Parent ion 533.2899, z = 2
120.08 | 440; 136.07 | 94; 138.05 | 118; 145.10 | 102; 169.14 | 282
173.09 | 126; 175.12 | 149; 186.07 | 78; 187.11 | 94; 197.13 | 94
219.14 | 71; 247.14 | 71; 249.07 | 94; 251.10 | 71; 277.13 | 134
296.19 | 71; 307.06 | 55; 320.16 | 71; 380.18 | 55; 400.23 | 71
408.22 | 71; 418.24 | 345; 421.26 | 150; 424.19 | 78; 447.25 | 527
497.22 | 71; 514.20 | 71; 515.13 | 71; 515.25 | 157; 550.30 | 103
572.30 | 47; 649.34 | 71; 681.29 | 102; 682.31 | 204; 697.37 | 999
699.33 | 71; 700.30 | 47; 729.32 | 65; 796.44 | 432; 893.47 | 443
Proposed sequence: TAPVFEFVR (99%)
PTMs: none
Formula: C51H76N12O13
Precursor error: -0.2 ppm
Neutral mass: 1064.565 Da
Order not fixed by the main ion series: T1-A2, F7-V8
Labelled peaks: y5 (697.37), y7^2+ (447.25), imm(F) (120.08), y6 (796.44), y3 (421.26), y1 (175.12), b2 (173.09), y4 (550.30), a2 (145.10), internal-PV (197.13), internal-FEF (424.19), internal-VF (247.14)

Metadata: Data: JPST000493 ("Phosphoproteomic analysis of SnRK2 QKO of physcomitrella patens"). The sample: organism: Physcomitrella patens. Digestion was done with trypsin. Data were collected on TripleTOF 5600.